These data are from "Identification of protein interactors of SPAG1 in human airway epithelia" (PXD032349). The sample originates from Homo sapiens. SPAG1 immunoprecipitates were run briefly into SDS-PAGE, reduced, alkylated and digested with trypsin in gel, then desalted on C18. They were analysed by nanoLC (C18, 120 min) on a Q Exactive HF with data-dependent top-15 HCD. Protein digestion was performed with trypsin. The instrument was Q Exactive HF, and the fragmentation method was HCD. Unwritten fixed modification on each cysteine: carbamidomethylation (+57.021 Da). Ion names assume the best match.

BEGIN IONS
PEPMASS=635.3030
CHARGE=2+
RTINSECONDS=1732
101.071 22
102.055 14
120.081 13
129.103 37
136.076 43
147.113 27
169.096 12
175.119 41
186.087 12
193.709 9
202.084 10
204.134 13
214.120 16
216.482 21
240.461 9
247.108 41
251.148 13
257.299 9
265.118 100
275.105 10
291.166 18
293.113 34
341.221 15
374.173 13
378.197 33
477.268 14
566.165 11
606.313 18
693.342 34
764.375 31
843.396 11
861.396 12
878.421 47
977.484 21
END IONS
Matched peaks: a2 = 265.118, y9 = 878.421, imm Y = 136.076, y1-H2O = 129.103, y7 = 693.342, b2 = 293.113, y4 = 378.197, y8 = 764.375, y1 = 147.113, y10 = 977.484, y6 = 606.313, y3 = 291.166, internal VN = 214.120, a1 = 102.055, y5 = 477.268, b3-H2O = 374.173, y2 = 204.134, y9-NH3 = 861.396, internal NA = 186.087, b2-H2O = 275.105
Top hit: EYVNASEVSSGK [0.99]
Formula: C53H84N14O22; Precursor mass error: +2.4 ppm; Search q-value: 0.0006; Source protein: Zinc finger protein 185 (ZNF185, O15231); Location: 580-591; Protein's organism: Homo sapiens; Order not shown by the fragments: E1-Y2